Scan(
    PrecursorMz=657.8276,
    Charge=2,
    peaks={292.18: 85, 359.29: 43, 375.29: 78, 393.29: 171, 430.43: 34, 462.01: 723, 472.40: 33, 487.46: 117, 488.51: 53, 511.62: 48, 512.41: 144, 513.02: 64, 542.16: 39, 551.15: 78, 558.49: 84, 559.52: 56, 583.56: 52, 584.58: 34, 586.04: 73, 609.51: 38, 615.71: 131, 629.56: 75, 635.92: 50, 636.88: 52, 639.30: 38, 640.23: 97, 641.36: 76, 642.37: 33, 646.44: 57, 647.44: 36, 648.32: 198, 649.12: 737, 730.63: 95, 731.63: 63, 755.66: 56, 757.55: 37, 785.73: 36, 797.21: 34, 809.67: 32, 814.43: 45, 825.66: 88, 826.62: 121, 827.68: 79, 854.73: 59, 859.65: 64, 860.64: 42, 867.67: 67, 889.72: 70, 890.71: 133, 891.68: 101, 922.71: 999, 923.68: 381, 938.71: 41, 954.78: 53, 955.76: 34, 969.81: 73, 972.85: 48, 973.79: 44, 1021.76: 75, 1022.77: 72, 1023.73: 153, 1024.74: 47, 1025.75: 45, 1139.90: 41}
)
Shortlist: {"SGFTPPLNYYR": "99%"}
Monoisotopic mass: 1313.6404 Da; Explained intensity: 54%; Bond coverage: 4 of 10; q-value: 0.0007; Observed mass: 1313.641 Da; Residues whose order the peaks leave open: S1-F3, P6-L7, N8-R11
Assigned peaks: 292.18 b3, 375.29 b4-H2O, 393.29 b4, 462.01 y7++, 472.40 b5-H2O, 512.41 y8++, 615.71 y4, 649.12 precursor-H2O++, 825.66 y6, 922.71 y7, 923.68 y7 13C, 1023.73 y8, 1024.74 y8 13C

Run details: Sample: Selaginella moellendorffii. The sample: run type: fraction series; material: green tissue; extract: native protein extract, size exclusion chromatography; fraction: SEC fraction 26. Proteins were proteolysed with trypsin. MS/MS acquired on Orbitrap Fusion Lumos. Fragment tolerance: 0.5 m/z.